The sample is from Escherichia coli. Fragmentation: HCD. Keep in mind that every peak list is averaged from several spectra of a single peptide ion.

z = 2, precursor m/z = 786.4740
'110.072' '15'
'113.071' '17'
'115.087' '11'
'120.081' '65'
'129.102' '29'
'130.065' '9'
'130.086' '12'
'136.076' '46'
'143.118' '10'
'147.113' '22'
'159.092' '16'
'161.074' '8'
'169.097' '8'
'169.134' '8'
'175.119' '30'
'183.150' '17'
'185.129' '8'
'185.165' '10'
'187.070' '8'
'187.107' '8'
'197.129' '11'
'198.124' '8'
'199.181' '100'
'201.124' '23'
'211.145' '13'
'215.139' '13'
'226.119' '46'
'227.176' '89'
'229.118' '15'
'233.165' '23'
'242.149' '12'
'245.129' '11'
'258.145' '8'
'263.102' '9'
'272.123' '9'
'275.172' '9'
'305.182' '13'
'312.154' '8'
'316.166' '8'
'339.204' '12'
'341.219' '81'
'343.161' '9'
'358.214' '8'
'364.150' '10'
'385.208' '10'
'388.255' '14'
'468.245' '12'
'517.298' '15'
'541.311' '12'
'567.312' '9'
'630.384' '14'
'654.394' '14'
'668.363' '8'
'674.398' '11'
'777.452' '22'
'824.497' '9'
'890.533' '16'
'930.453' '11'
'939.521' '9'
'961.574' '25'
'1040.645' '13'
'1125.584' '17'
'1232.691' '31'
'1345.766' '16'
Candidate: LLIGDVALFLELQK (confidence 99%)
Modified residues: none
Monoisotopic mass: 1570.9334 Da
Explained intensity: 43%
Backbone bonds with an ion: 10 of 13
Species: Escherichia coli
Residues whose order the peaks leave open: G4-V6
Labelled peaks: 120.081 [immonium F]; 129.102 [y1-H2O]; 130.086 [y1-NH3]; 147.113 [y1]; 199.181 [a2]; 227.176 [b2]; 258.145 [y2-NH3]; 272.123 [internal GDV]; 275.172 [y2]; 343.161 [internal GDVA]; 385.208 [internal IGDV]; 388.255 [y3]; 517.298 [y4]; 630.384 [y5]; 777.452 [y6]; 890.533 [y7]; 961.574 [y8]; 1232.691 [y11]; 1345.766 [y12]